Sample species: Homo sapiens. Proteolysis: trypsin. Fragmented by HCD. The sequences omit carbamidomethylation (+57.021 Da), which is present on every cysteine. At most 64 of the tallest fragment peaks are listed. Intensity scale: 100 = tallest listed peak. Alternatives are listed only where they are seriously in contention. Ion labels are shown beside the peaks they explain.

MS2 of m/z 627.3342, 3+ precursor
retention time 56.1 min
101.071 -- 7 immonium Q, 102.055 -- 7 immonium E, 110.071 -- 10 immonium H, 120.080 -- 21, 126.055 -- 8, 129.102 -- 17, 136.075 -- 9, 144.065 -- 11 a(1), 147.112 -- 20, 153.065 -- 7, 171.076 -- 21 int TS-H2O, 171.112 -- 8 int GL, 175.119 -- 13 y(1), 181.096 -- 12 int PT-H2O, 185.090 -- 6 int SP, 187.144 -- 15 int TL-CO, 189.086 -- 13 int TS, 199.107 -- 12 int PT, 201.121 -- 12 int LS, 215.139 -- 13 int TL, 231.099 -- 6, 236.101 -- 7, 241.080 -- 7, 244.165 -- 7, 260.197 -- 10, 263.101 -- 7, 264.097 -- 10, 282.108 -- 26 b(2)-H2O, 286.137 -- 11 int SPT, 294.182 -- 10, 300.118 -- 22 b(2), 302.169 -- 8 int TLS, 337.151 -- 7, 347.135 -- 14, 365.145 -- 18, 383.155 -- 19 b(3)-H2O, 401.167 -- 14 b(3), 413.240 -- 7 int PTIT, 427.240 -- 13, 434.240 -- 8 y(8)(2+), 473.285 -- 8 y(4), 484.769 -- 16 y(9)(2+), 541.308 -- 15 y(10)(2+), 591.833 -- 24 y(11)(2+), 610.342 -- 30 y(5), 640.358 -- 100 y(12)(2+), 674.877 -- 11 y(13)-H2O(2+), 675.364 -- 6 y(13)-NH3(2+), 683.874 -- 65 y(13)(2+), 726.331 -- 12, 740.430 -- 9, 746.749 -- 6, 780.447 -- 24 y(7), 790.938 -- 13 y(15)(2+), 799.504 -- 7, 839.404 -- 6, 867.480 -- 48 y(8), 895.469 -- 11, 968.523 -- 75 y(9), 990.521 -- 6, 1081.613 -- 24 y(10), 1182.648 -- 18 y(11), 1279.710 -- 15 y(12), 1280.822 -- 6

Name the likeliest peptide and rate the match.
1. [Acetyl]-EQTLSPTITSGLHNIAR | confident, 99%

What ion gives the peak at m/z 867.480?
m/z 867.480 is identified as y(8), representing the last 8 residues (SGLHNIAR), charge 1+.

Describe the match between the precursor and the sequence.
Theoretical m/z = 627.3339, thus error = +0.4 ppm.

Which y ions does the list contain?
y1, y4, y5, y7, y8, y9, y10, y11, y12, y13 and y15.